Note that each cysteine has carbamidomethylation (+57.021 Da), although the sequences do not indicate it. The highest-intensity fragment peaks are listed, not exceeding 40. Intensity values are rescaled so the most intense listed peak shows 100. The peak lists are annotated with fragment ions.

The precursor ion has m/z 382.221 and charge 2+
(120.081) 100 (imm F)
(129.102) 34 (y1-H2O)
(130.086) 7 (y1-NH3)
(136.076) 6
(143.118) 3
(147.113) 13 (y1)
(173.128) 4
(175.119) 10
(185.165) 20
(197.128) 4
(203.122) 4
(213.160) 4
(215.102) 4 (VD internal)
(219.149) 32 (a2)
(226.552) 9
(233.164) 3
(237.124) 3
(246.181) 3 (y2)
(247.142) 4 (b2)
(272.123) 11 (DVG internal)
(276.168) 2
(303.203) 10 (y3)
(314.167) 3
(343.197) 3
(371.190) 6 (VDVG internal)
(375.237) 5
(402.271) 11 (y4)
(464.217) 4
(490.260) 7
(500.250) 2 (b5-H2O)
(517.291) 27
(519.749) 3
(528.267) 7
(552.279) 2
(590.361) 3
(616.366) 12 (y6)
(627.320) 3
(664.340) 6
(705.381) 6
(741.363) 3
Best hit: FVDVGVK
Match confidence: 99%
Other candidates: n/a
Calculated mass: 762.4276 Da | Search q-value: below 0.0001 | Species: Fervidobacterium pennivorans | Observed mass: 762.427 Da | Termini: one end was not made by the enzyme | Order not shown by the fragments: none

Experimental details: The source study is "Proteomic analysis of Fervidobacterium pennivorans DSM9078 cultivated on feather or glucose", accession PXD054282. The sample derives from Fervidobacterium pennivorans DSM 9078. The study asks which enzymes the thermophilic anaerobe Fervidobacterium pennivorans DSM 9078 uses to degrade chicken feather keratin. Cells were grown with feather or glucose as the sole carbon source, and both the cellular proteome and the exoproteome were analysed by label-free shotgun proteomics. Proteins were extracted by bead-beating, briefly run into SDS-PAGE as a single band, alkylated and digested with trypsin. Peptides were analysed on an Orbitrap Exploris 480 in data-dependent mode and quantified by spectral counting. Recorded for this sample: strain: DSM 9078; genome: CP003260. The digestion used trypsin. MS instrument: Orbitrap Exploris 480.